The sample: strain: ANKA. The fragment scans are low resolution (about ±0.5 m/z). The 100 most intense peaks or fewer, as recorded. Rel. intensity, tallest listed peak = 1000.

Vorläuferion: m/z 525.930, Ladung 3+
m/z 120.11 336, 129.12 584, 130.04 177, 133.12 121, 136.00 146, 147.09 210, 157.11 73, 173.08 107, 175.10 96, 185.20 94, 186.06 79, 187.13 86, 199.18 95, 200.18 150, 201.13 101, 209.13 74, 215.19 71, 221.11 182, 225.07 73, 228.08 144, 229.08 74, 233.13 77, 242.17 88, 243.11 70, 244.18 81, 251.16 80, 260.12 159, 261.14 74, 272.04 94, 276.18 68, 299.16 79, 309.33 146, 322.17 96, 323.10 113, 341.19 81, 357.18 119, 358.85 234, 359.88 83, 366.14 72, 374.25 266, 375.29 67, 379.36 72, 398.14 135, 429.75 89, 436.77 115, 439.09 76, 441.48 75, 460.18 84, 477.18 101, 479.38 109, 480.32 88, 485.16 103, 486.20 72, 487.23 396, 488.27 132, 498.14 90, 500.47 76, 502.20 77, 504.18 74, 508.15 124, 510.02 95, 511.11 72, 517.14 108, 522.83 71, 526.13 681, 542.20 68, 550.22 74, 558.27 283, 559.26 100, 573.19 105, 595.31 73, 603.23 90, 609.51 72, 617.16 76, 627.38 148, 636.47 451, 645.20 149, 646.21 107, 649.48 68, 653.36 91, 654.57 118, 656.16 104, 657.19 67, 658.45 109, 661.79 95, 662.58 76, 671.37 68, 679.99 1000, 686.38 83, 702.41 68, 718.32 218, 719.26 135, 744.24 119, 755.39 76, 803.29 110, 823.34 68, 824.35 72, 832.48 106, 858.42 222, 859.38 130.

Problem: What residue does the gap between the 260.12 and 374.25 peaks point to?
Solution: The residue matching the gap of 114.13 is asparagine (N), residue mass 114.04.

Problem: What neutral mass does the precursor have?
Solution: M = (m/z − 1.00728) × 3 = 1574.768 Da.

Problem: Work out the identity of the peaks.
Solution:
y1	147.09
y2	260.12
y3	374.25
y4	487.23
y5	558.27
y6	718.32
y11^2	658.45
b3	398.14
b4	485.16
b5	645.20
b5^2	323.10
b6	744.24
b7	858.42
b7^2	429.75
y1-H2O	129.12
y2-H2O	242.17
y3-NH3	357.18
a2	233.13
imm. F	120.11
y3 isotope	375.29
y4 isotope	488.27
y5 isotope	559.26
b7 isotope	859.38

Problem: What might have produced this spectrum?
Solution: FIHSC(+57.02)VNC(+57.02)ALNLK
Estimated confidence: very strong

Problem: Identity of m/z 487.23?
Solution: The peak at m/z 487.23 is y4: the last 4 residues (LNLK), charge 1+.

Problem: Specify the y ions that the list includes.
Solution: y1, y2, y3, y4, y5, y6 and y11.

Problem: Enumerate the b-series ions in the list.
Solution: b3, b4, b5, b6 and b7.